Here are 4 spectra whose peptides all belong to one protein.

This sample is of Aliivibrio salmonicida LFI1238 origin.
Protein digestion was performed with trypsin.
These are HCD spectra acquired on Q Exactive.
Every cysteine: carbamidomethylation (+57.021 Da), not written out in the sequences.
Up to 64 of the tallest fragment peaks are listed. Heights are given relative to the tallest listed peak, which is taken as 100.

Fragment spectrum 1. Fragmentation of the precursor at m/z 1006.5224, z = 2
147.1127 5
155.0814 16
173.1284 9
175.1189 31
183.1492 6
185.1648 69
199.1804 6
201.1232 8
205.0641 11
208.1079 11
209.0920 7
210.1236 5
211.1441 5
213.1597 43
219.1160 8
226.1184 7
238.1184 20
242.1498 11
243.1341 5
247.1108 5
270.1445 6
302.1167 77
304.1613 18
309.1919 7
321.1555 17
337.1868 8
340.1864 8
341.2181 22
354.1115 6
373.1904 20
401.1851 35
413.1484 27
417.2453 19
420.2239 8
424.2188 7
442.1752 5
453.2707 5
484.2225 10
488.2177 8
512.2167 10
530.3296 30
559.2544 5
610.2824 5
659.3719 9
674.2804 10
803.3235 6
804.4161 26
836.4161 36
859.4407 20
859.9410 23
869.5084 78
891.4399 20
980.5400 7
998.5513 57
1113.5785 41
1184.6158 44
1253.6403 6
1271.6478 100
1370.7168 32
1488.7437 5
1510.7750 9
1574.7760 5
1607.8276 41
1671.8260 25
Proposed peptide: VIQPGM[+15.9949]VSADEPLELIER (prob. 99%)
Ion assignments: int. PG 155.0814, y1 175.1189, int. PL-CO 183.1492, a2 185.1648, int. GM[+15.9949] 205.0641, int. PL 211.1441, b2 213.1597, int. M[+15.9949]V-CO 219.1160, int. QP 226.1184, int. IQ 242.1498, int. LE 243.1341, int. M[+15.9949]V 247.1108, int. PGM[+15.9949] 302.1167, y2 304.1613, int. EPL 340.1864, b3 341.2181, int. PGM[+15.9949]V 401.1851, y3 417.2453, int. PLEL 453.2707, int. PGM[+15.9949]VS 488.2177, y4 530.3296, int. PGM[+15.9949]VSA 559.2544, y5 659.3719, y15-CH4SO++ 804.4161, y15++ 836.4161, y7 869.5084, y16-H2O++ 891.4399, y8-H2O 980.5400, y8 998.5513, y9 1113.5785, y10 1184.6158, y11-H2O 1253.6403, y11 1271.6478, y12 1370.7168, y14-CH4SO 1510.7750, y14 1574.7760, y15-CH4SO 1607.8276, y15 1671.8260

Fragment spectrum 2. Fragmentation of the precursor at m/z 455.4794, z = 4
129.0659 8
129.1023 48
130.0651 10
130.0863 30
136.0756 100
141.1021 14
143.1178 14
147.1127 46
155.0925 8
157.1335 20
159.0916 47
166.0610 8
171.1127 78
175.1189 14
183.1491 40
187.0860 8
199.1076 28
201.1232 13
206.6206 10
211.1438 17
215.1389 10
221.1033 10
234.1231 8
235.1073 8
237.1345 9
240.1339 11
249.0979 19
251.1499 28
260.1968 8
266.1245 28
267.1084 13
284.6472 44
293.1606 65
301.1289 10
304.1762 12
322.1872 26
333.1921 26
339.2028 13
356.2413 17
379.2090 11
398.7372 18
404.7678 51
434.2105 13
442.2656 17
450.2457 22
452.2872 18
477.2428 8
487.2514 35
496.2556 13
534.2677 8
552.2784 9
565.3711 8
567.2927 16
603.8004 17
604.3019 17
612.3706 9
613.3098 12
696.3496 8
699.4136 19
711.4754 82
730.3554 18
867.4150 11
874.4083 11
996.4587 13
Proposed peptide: ALHQYPLEHYAYWK (prob. 99%)
Ion assignments: y1-H2O 129.1023, y1-NH3 130.0863, imm Y 136.0756, y1 147.1127, a2 157.1335, imm W 159.0916, b3-H2O 304.1762, b3 322.1872, y2 333.1921, int. LHQ 379.2090, y6++ 434.2105, b4 450.2457, int. PLEH 477.2428, y3 496.2556, y4 567.2927, y9++ 603.8004, y9++ M+1 604.3019, b5 613.3098, y5 730.3554, y6 867.4150, y7 996.4587

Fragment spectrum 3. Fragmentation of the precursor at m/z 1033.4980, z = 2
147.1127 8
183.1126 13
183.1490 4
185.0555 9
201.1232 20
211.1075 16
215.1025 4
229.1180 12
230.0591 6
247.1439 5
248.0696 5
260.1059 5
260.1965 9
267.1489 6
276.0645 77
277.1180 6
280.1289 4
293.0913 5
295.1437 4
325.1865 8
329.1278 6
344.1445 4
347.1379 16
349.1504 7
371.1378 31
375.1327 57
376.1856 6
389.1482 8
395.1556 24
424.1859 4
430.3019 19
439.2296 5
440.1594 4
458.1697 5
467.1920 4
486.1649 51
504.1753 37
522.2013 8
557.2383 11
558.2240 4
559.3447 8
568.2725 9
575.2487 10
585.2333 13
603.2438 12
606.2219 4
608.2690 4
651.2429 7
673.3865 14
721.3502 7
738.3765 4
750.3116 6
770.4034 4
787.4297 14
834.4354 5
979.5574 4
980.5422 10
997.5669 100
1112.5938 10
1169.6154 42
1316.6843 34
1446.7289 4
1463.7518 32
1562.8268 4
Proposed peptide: EVCDVFFGDPLNNEGLLK (prob. 99%)
Ion assignments: y1 147.1127, a2 201.1232, b2-H2O 211.1075, int. DV 215.1025, b2 229.1180, int. VF 247.1439, int. CD-CO 248.0696, int. VC 260.1059, y2 260.1965, int. FF-CO 267.1489, int. CD 276.0645, int. FF 295.1437, int. PLN 325.1865, b3-H2O 371.1378, int. VCD 375.1327, b3 389.1482, y4 430.3019, int. PLNN 439.2296, int. FFGD 467.1920, b4-H2O 486.1649, b4 504.1753, int. CDVF 522.2013, y5 559.3447, int. PLNNE 568.2725, a5 575.2487, b5-H2O 585.2333, b5 603.2438, y6 673.3865, b6 750.3116, y7-NH3 770.4034, y7 787.4297, y9-H2O 979.5574, y9-NH3 980.5422, y9 997.5669, y10 1112.5938, y11 1169.6154, y12 1316.6843, y13-NH3 1446.7289, y13 1463.7518, y14 1562.8268

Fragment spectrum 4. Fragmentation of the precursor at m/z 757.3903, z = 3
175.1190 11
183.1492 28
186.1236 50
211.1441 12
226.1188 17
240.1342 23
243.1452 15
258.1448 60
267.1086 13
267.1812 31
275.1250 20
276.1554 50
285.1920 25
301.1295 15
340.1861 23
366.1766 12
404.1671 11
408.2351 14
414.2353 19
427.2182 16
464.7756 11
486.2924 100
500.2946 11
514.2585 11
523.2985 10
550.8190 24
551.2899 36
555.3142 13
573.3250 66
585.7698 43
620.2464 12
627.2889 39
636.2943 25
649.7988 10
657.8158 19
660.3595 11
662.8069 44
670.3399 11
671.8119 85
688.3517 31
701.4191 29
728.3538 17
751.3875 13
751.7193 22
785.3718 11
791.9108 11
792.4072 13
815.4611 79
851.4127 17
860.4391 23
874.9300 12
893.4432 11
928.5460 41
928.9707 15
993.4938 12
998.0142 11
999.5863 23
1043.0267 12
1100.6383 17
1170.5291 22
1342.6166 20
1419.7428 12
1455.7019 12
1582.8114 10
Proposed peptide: GKVEHHYGFDTAINKSPIEK (prob. 99%)
Ion assignments: int. PI-CO 183.1492, b2 186.1236, int. PI 211.1441, int. NK 243.1452, y2-H2O 258.1448, int. EH 267.1086, b3-H2O 267.1812, int. HH 275.1250, y2 276.1554, b3 285.1920, int. HY 301.1295, int. PIE 340.1861, int. VEH 366.1766, int. EHH 404.1671, y7++ 408.2351, b4 414.2353, int. SPIE 427.2182, y8++ 464.7756, y4 486.2924, y9++ 500.2946, a5 523.2985, y10++ 550.8190, b5 551.2899, y5-H2O 555.3142, y5 573.3250, b10++ 585.7698, b11-H2O++ 627.2889, b11++ 636.2943, a6 660.3595, b12-H2O++ 662.8069, b6-H2O 670.3399, b12++ 671.8119, b6 688.3517, y6 701.4191, b13++ 728.3538, parent-H2O+++ 751.3875, parent-NH3+++ 751.7193, b14++ 785.3718, y14++ 791.9108, y14++ M+1 792.4072, y7 815.4611, b7 851.4127, y15++ 860.4391, y8 928.5460, y16++ 928.9707, y17++ 993.4938, b18++ 998.0142, y9 999.5863, y18++ 1043.0267, y10 1100.6383, b10 1170.5291, b12 1342.6166, y13 1419.7428, b13 1455.7019, y14 1582.8114

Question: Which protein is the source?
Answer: MOSC domain-containing protein (VSAL_I1485, B6EL70).

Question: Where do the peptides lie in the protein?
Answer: GKVEHHYGFDTAINKSPIEK (12-31), ALHQYPLEHYAYWK (57-70), VIQPGMVSADEPLELIER (148-165), EVCDVFFGDPLNNEGLLK (174-191).

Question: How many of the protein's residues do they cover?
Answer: The sequence coverage is 70 of 232 residues, equal to 30%.